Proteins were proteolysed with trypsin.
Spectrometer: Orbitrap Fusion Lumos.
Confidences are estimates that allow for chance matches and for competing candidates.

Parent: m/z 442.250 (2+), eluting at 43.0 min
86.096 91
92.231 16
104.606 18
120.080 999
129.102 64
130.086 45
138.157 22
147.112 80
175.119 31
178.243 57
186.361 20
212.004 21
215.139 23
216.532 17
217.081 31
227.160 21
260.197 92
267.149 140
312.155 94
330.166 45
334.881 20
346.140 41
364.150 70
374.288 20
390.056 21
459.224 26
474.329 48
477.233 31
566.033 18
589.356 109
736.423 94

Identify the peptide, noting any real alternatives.
FFDTLLK [almost certain, 98%]

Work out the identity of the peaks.
147.112: y(1), 260.197: y(2), 474.329: y(4), 589.356: y(5), 736.423: y(6), 129.102: y(1)-18, 130.086: y(1)-17, 267.149: a(2), 215.139: internal TL, 217.081: internal DT, 312.155: internal DTL-18, 330.166: internal DTL, 346.140: internal FDT-18, 364.150: internal FDT, 477.233: internal FDTL, 86.096: L/I immonium, 120.080: F immonium